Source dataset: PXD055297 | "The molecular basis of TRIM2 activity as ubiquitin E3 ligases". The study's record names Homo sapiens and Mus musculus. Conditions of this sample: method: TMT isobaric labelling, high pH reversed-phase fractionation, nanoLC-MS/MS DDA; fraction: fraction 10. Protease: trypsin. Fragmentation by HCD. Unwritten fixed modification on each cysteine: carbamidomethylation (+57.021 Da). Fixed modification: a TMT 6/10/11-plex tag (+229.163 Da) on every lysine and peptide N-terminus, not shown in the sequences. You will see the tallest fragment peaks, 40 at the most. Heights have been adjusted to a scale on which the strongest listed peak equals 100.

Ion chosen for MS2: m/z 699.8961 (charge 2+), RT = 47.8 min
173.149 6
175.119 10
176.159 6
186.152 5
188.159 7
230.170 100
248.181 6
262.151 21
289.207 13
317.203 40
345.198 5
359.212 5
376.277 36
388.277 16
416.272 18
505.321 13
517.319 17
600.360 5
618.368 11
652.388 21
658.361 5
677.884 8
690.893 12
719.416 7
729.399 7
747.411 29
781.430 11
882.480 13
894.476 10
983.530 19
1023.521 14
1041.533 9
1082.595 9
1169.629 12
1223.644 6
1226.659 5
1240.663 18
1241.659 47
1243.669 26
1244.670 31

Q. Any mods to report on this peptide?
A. Negative.

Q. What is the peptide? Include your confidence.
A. SVTTEFEK, 0.99

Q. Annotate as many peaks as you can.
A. cleaved tag at 230.170 | b(1) at 317.203 | y(1) at 376.277 | b(5) at 747.411 | y(3) at 652.388 | y(6) at 983.530 | b(2) at 416.272 | b(3) at 517.319 | a(2) at 388.277 | b(7) at 1023.521 | a(1) at 289.207 | y(2) at 505.321 | y(5) at 882.480 | p-H2O 2+ at 690.893 | y(4) at 781.430 | b(4) at 618.368 | b(6) at 894.476 | y(7) at 1082.595 | b(5)-H2O at 729.399 | a(5) at 719.416 | b(4)-H2O at 600.360

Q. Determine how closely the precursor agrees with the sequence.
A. theoretical_mz=699.8977; error=-2.2 ppm.

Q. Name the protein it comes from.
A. GPALPP motifs-containing protein 1 (Gpalpp1, Q69ZC8, Mus musculus), residues 165 to 172.